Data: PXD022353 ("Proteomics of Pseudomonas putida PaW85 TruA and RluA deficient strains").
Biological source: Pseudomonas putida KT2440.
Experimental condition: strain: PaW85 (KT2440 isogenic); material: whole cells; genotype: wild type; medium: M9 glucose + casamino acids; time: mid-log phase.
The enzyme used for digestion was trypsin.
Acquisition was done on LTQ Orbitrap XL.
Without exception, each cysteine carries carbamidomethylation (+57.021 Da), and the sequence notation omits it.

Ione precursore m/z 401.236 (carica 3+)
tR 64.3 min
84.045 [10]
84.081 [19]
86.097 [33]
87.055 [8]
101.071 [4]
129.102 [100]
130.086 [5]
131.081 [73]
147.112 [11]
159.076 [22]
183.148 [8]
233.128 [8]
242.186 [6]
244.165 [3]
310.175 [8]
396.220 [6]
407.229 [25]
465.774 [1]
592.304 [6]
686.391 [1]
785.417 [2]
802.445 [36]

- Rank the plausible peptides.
  SALKPIGQPYK
Match probability: 99%

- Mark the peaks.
  147.112 y1, 310.175 y2, 407.229 y3, 592.304 y5, 802.445 y7, 465.774 y8^2+, 159.076 b2, 129.102 y1-H2O, 130.086 y1-NH3, 785.417 y7-NH3, 131.081 a2, 244.165 a3, 242.186 int(LK), 396.220 int(PIGQ), 84.045 Imm-Q-NH3, 84.081 Imm-K-NH3, 86.097 Imm-L/I, 101.071 Imm-Q

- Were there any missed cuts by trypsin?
  There are none.

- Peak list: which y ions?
  y1, y2, y3, y5, y7 and y8.

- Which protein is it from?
  Enoyl-[acyl-carrier-protein] reductase [NADH] (fabV, Q88E33), residues 157 to 167.